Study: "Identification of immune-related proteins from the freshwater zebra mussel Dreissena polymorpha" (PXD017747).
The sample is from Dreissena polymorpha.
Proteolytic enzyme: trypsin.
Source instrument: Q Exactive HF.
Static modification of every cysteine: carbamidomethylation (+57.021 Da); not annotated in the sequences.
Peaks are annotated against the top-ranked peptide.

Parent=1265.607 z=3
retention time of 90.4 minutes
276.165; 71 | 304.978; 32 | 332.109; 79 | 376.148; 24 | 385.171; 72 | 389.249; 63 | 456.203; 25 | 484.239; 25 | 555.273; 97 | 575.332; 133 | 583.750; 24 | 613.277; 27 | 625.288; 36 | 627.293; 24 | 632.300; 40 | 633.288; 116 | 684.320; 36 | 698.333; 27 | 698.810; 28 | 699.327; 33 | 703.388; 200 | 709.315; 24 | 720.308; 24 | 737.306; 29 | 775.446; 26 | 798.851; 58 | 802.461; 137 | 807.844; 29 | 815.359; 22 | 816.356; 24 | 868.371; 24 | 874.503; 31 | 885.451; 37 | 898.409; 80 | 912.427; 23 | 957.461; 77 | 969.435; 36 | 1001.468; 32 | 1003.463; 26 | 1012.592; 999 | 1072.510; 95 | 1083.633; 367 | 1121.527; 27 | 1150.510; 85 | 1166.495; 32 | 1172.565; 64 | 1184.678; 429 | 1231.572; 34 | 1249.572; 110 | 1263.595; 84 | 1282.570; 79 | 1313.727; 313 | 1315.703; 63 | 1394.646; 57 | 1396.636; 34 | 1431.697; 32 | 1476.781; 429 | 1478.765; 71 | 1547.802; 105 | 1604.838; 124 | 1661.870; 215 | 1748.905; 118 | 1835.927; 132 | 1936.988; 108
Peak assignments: y2 +TR 276.165, y3 +L 389.249, y4 +W 575.332, y5 +Q 703.388, y6 +V 802.461, y8 +PI 1012.592, y9 +A 1083.633, y10 +T 1184.678, y11 +E 1313.727, y12 +Y 1476.781, y13 +A 1547.802, y14 +G 1604.838, y15 +G 1661.870, y16 +S 1748.905, y17 +S 1835.927, y18 +T 1936.988, b5 456.203, b6 +V 555.273, b7 +E 684.320, b8 +M 815.359, b11 +TAY 1150.510, b12 +V 1249.572, b13 +M[Oxidation] 1396.636, y26-NH3^2 1431.697, b9-H2O 898.409, b10-H2O 969.435, b12-H2O 1231.572, PSAE internal 385.171, PSAEV internal 484.239
Top hit: APSAEVEMTAYVM[Oxidation]MSMLTSSGGAYETAPIVQWLTR - likely; else APSAEVEMTAYVMM[Oxidation]SMLTSSGGAYETAPIVQWLTR - unlikely; else APSAEVEMTAYVMMSM[Oxidation]LTSSGGAYETAPIVQWLTR - unlikely
The doubt is over which residue is modified.
Protein's organism: Dreissena polymorpha | Measured neutral mass: 3793.799 Da